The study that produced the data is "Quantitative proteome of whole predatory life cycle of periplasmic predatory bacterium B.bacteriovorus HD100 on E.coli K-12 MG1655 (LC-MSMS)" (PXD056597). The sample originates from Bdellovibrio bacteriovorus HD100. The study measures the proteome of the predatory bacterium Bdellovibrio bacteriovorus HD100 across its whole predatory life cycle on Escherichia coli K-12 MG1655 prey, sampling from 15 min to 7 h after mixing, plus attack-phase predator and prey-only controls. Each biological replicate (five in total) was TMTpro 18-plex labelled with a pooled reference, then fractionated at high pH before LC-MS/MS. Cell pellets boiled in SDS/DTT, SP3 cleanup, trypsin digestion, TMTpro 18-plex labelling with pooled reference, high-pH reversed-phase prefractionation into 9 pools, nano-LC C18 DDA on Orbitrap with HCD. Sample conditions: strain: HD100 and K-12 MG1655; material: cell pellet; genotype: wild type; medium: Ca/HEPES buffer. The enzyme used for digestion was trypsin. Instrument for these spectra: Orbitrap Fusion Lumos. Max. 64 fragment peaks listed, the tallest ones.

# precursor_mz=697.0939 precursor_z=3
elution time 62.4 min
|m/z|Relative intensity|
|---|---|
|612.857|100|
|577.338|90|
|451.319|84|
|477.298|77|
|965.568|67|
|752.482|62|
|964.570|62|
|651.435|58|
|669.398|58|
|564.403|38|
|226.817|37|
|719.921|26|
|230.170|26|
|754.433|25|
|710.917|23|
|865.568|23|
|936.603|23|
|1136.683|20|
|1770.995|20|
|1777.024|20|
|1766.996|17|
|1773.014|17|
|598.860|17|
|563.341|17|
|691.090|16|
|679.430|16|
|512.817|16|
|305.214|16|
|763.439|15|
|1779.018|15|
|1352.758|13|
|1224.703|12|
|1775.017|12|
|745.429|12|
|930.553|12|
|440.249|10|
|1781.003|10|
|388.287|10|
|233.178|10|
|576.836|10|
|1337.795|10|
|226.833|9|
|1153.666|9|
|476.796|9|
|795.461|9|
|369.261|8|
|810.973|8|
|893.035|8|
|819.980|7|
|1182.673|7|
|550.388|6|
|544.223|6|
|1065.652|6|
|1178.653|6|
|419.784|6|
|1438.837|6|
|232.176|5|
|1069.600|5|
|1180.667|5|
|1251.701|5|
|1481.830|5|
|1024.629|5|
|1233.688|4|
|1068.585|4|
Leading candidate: [TMTpro]-K[TMTpro]TDAEALTSLK[TMTpro] (prob. 0.99)
Error: -0.6 ppm
Bond coverage: 10 of 10
Protein: Chalcone isomerase domain-containing protein (Bd1761, Q6MM80)
Position in protein: 104-114
Matched peaks:
- 305.21: intact tag
- 369.26: b(1)^2
- 419.78: b(2)^2
- 451.32: y(1)
- 477.30: b(3)^2
- 512.82: b(4)^2
- 564.40: y(2)
- 577.34: b(5)^2
- 612.86: b(6)^2
- 651.44: y(3)
- 669.40: b(7)^2
- 691.09: prec-18^3
- 710.92: b(8)-18^2
- 719.92: b(8)^2
- 752.48: y(4)
- 754.43: b(9)-18^2
- 763.44: b(9)^2
- 810.97: b(10)-18^2
- 819.98: b(10)^2
- 865.57: y(5)
- 936.60: y(6)
- 1024.63: b(4)
- 1065.65: y(7)
- 1136.68: y(8)
- 1153.67: b(5)
- 1224.70: b(6)
- 1251.70: y(9)
- 1337.80: b(7)
- 1352.76: y(10)
- 1438.84: b(8)